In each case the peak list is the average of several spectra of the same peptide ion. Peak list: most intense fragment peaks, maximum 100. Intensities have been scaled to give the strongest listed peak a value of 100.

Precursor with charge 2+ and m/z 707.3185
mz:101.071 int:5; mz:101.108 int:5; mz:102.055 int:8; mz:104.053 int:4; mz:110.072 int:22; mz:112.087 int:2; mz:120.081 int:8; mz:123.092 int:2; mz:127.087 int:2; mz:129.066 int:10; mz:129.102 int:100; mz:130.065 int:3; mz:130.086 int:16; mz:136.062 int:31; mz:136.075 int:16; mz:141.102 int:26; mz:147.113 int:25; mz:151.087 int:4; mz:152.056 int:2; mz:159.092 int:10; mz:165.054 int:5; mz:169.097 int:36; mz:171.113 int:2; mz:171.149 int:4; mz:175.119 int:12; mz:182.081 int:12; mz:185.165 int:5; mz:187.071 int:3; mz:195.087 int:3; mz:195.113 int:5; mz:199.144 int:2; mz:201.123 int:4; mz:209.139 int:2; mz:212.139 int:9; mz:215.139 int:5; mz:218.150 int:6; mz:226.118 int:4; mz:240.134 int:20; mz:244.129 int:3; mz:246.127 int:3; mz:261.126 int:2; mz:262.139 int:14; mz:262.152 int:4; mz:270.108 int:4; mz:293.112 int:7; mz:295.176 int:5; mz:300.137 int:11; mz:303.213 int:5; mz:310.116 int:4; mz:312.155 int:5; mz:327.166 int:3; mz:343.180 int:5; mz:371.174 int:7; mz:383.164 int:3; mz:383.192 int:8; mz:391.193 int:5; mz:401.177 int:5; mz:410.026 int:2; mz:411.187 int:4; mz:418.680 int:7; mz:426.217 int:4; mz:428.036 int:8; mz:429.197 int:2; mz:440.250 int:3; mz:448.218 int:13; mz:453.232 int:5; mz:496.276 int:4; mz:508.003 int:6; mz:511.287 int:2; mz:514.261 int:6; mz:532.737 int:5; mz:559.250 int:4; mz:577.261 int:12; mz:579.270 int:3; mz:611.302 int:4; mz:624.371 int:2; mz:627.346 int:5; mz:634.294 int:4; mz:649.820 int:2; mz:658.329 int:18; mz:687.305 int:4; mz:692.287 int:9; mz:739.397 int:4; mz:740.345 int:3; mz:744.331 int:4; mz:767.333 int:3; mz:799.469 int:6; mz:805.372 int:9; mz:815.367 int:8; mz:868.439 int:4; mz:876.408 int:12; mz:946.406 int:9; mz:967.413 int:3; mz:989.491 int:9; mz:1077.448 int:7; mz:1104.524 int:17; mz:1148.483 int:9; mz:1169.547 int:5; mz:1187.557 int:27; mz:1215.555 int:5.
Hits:
* KT[Phospho]DLALDEWDK (99%)
Modified residues: phosphorylation on T2
Monoisotopic mass: 1412.6225 Da
Explained intensity: 42%
Cleavages seen: 9 of 10
Protein: Uncharacterized protein YeaO (yeaO, P76243)
Location: 32-42
Stretches of unproven order: K1-T2
Fragment annotation: 147.113 y1 | 262.139 y2 | 448.218 y3 | 577.261 y4 | 692.287 y5 | 805.372 y6 | 876.408 y7 | 989.491 y8 | 1104.524 y9 | 310.116 b2 | 129.102 y1-H2O | 130.086 y1-NH3 | 244.129 y2-H2O | 559.250 y4-H2O | 1187.557 y10-H3PO4 | 212.139 b2-H3PO4 | 327.166 b3-H3PO4 | 440.250 b4-H3PO4 | 511.287 b5-H3PO4 | 624.371 b6-H3PO4 | 739.397 b7-H3PO4 | 868.439 b8-H3PO4 | 1169.547 b10-H3PO4 | 101.108 a1 | 658.329 p-H3PO4^2 | 429.197 internal-ALDE | 102.055 imm(E) | 159.092 imm(W)

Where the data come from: Sample: Escherichia coli. These are HCD spectra.